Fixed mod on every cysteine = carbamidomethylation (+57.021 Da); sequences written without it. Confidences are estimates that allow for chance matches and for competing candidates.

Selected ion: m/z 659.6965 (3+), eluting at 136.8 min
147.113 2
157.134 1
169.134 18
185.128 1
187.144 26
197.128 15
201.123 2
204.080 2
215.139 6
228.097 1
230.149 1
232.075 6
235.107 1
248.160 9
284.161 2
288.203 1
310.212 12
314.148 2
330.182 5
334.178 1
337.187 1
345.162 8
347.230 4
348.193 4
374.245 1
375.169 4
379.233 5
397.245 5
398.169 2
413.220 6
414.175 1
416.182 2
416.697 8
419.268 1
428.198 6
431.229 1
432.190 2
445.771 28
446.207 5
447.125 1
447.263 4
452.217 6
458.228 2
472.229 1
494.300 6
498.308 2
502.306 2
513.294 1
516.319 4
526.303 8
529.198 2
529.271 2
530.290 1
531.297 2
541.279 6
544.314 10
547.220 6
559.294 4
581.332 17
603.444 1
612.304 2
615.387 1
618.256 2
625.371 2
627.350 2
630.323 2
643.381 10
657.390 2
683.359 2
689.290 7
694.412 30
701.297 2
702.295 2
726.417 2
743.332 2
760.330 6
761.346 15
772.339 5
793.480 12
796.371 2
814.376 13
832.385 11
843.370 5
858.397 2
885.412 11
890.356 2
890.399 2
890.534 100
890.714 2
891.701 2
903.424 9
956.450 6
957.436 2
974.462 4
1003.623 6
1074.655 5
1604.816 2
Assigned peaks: 147.11 [y1], 248.16 [y2], 347.23 [y3], 494.30 [y4], 581.33 [y5], 694.41 [y6], 793.48 [y7], 397.25 [y7++], 890.53 [y8], 445.77 [y8++], 1003.62 [y9], 1074.66 [y10], 215.14 [b2], 375.17 [b3], 446.21 [b4], 559.29 [b5], 761.35 [b7], 832.39 [b8], 903.42 [b9], 974.46 [b10], 230.15 [y2-H2O], 197.13 [b2-H2O], 428.20 [b4-H2O], 541.28 [b5-H2O], 743.33 [b7-H2O], 814.38 [b8-H2O], 885.41 [b9-H2O], 956.45 [b10-H2O], 187.14 [a2], 531.30 [a5], 157.13 [int. AL-CO], 185.13 [int. AL], 201.12 [int. LS], 204.08 [int. CA-CO], 232.08 [int. CA], 235.11 [int. SF], 310.21 [int. LPV], 330.18 [int. LSF-H2O], 334.18 [int. SFV], 345.16 [int. ICA], 348.19 [int. LSF], 432.19 [int. CALS], 447.26 [int. VLSF], 544.31 [int. PVLSF], 643.38 [int. PVLSFV]
Top candidate: TICALSDAAALPVLSFVTK (99%)
Modifications: only the fixed ones
Theoretical neutral mass: 1976.0652 Da
Precursor error: +1.2 ppm
Explained intensity: 75%
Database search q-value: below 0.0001
Residues the ladder does not order: T1-I2, S6-D7

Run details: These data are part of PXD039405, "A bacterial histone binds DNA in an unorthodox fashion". The sample: organism: Bdellovibrio bacteriovorus; material: cells; extract: whole cell extract; method: Q Exactive, HCD, 120 min gradient. The digest was prepared with trypsin. Fragmentation = HCD.